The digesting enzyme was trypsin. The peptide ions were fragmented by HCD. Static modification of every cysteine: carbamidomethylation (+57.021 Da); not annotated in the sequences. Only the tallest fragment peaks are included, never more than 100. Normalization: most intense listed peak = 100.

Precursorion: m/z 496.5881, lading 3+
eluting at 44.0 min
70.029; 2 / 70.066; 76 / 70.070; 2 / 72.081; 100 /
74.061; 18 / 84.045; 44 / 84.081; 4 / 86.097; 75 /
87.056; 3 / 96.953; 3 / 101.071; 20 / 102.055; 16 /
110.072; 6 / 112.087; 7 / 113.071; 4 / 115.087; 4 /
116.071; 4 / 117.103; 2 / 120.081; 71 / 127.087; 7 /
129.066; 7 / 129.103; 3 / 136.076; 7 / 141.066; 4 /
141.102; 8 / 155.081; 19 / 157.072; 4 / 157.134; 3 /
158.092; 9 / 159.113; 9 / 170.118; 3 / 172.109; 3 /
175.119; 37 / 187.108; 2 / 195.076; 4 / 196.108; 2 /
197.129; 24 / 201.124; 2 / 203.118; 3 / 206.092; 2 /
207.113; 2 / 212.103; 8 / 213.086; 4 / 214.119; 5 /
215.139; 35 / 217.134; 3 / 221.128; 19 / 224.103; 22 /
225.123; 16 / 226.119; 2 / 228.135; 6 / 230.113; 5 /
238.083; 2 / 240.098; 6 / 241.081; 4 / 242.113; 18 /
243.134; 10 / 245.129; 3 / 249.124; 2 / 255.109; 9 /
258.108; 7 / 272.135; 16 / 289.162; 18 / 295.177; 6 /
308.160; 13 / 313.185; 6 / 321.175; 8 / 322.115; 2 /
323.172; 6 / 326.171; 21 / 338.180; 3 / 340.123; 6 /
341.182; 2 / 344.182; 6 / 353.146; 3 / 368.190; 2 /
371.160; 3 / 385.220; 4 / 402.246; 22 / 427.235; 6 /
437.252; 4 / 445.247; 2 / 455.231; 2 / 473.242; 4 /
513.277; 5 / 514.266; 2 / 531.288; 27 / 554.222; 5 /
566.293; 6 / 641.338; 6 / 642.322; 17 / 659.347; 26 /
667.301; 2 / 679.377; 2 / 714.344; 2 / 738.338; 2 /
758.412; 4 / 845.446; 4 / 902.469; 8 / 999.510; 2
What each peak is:
72.081 → immonium V
86.097 → immonium L/I
84.045 → immonium E-H2O
175.119 → y1
102.055 → immonium E
158.092 → y1-NH3
112.087 → immonium R-NH3
136.076 → immonium Y
110.072 → immonium H
340.123 → b3
566.293 → y4
554.222 → b5
437.252 → y3
338.180 → y2
322.115 → b3-H2O
679.377 → y5
667.301 → b6
738.338 → b7
Sequence: SDHVDLAALEVYR
Est. probability: 99%
Theoretical neutral mass: 1486.7416 Da
Bond coverage: 9 of 12
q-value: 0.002
Looks chimeric with: ELTFPGSVQEINR [z=3] - b2 243.134, y2 289.162, b3 344.182, y3 402.246, y4 531.288, y5 659.347, y6 758.412, y7 845.446, y8 902.469